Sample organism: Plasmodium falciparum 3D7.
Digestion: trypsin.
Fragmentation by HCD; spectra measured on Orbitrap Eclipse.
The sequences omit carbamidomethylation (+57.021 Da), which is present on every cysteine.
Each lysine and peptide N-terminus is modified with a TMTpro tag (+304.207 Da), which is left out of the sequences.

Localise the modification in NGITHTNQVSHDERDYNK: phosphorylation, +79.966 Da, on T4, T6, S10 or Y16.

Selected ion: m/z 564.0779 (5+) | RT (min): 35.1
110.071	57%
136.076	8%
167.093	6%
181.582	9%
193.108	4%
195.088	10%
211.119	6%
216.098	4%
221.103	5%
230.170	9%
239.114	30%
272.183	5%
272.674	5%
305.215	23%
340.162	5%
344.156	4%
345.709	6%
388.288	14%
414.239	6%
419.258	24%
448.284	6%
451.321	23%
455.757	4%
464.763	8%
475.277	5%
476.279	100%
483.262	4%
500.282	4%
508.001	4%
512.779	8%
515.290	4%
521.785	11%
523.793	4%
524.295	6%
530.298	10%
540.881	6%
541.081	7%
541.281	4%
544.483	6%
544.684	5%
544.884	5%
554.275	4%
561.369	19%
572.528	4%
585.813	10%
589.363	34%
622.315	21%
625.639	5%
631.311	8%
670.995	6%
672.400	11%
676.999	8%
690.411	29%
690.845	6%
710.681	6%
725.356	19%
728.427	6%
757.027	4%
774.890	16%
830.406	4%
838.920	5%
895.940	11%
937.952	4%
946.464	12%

b6(2+) at 464.763, b7(2+) at 521.785 and b8(2+) at 585.813 can be matched with the modification on S10, but not with it on T6. Modification at S10 explains b7(2+) at 521.785, b8(2+) at 585.813 and b4 at 690.411; modification at T4 does not. Compatible with y7(2+) at 622.315, y8(2+) at 690.845 and y3 at 728.427: S10. Not compatible: Y16. The peptide is NGITHTNQVS[+79.9663]HDERDYNK; the site is S10.

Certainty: high, 99%
Peaks accounted for: immonium H at 110.07, immonium Y at 136.08, int. TH-CO at 211.12, int. TN at 216.10, int. TH-H2O at 221.10, int. TH at 239.11, whole tag at 305.22, int. THT at 340.16, int. TNQ at 344.16, b5(2+) at 414.24, b1 at 419.26, a2 at 448.28, y1 at 451.32, b6-H2O(2+) at 455.76, b6(2+) at 464.76, b2 at 476.28, y5(2+) at 500.28, b7-H2O(2+) at 512.78, b7(2+) at 521.79, parent-H3PO4(5+) at 544.48, parent-H3PO4(5+) isotope at 544.68, parent-H3PO4(5+) 2nd isotope at 544.88, a3 at 561.37, b8(2+) at 585.81, b3 at 589.36, y7(2+) at 622.32, b4-H2O at 672.40, b4 at 690.41, y8(2+) at 690.85, y9-H3PO4(2+) at 725.36, y3 at 728.43, y10-H3PO4(2+) at 774.89, y11-H3PO4(2+) at 838.92, y12-H3PO4(2+) at 895.94, y13-H3PO4(2+) at 946.46